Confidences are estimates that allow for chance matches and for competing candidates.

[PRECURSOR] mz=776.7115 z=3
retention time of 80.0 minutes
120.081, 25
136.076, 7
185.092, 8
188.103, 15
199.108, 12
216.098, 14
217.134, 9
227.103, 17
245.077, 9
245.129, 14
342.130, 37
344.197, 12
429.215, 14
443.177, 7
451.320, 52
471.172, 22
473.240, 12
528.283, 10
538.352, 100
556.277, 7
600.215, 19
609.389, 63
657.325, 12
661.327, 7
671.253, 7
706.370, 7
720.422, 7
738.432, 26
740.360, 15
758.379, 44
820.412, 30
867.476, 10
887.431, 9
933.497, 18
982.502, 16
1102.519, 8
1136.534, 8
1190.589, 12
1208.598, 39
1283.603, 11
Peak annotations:
immonium F 120.08
int PS 185.09
a2+ 188.10
int TP 199.11
b2+ 216.10
int PF-CO 217.13
int PE 227.10
int ED 245.08
int PF 245.13
int PED 342.13
int PFV 344.20
int PSPF 429.22
y1+ 451.32
int PEDE 471.17
int PFVE 473.24
int PSPFV 528.28
y2+ 538.35
y7++ 556.28
int PEDEE 600.22
y3+ 609.39
int PSPFVE 657.33
int PEDEEA 671.25
y4-H2O+ 720.42
y4+ 738.43
y5+ 867.48
y6+ 982.50
b10-H2O+ 1102.52
y8-H2O+ 1190.59
y8+ 1208.60
Peptide candidates:
1. NTPSPFVETFPEDEEASK[TMTpro], probability 99%
PTMs: a TMTpro tag on K18
Molecular formula: C97[13C]7H155N21[15N]2O37
Monoisotopic mass: 2327.1130 Da
Error: -0.1 ppm
Share of listed intensity explained: 79%
Bonds covered: 9 of 17
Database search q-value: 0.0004
Species: Rattus norvegicus
Observed mass: 2327.113 Da
Order not shown by the fragments: N1-T2, P3-F10

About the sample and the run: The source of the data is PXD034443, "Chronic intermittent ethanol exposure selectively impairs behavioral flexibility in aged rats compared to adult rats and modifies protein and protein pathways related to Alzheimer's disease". The sample analysed here came from Rattus norvegicus. The sample: material: hippocampus; time: young adult (8 weeks old at start); tmt mix: ethanol gavage and water gavage rats; fraction: 4. Digestion protease: trypsin. What were the spectra measured on? Q Exactive HF.